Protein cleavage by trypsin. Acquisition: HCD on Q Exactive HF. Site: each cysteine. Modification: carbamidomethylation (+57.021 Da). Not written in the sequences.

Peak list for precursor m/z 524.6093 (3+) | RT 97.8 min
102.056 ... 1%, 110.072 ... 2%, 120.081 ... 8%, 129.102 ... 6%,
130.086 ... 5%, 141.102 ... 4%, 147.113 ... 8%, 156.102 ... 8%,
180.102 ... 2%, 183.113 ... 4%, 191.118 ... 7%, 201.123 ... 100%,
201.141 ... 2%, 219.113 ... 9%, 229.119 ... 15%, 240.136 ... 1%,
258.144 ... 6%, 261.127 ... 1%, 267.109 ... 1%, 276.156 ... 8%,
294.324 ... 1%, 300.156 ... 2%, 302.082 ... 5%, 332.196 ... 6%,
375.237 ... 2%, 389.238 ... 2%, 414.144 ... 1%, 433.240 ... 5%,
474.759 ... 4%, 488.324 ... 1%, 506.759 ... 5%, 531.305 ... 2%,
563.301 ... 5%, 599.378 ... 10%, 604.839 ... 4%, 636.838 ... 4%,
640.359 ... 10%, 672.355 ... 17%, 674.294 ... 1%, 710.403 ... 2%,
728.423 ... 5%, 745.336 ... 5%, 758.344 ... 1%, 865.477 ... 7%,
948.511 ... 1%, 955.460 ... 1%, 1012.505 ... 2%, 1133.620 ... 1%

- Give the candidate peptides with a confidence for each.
  * DIAFLM(+15.99)HEPLLEK: almost certain

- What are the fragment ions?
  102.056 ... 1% immonium E, 110.072 ... 2% immonium H, 120.081 ... 8% immonium F, 129.102 ... 6% y1-H2O,
130.086 ... 5% y1-NH3, 141.102 ... 4% none, 147.113 ... 8% y1, 156.102 ... 8% none,
180.102 ... 2% none, 183.113 ... 4% none, 191.118 ... 7% internal AF-CO, 201.123 ... 100% a2,
201.141 ... 2% none, 219.113 ... 9% internal AF, 229.119 ... 15% b2, 240.136 ... 1% none,
258.144 ... 6% y2-H2O, 261.127 ... 1% internal LM(+15.99), 267.109 ... 1% internal HE, 276.156 ... 8% y2,
294.324 ... 1% none, 300.156 ... 2% b3, 302.082 ... 5% none, 332.196 ... 6% internal IAF,
375.237 ... 2% none, 389.238 ... 2% y3, 414.144 ... 1% internal M(+15.99)HE, 433.240 ... 5% y7^2+,
474.759 ... 4% y8-CH4SO^2+, 488.324 ... 1% none, 506.759 ... 5% y8^2+, 531.305 ... 2% y9-CH4SO^2+,
563.301 ... 5% y9^2+, 599.378 ... 10% y5, 604.839 ... 4% y10-CH4SO^2+, 636.838 ... 4% y10^2+,
640.359 ... 10% y11-CH4SO^2+, 672.355 ... 17% y11^2+, 674.294 ... 1% none, 710.403 ... 2% y6-H2O,
728.423 ... 5% y6, 745.336 ... 5% none, 758.344 ... 1% none, 865.477 ... 7% y7,
948.511 ... 1% y8-CH4SO, 955.460 ... 1% none, 1012.505 ... 2% y8, 1133.620 ... 1% none

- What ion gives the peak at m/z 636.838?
  The m/z 636.838 peak is y10^2+, meaning the last 10 residues (FLMHEPLLEK), charge 2+.

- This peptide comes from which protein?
  Pescadillo homolog (PES, Q9LYK7), residues 66 to 78; it is shared, with other genes numbering 2.

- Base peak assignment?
  That's a2 at m/z 201.123, in other words the first 2 residues (DI), charge 1+, minus CO.

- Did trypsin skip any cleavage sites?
  None were missed.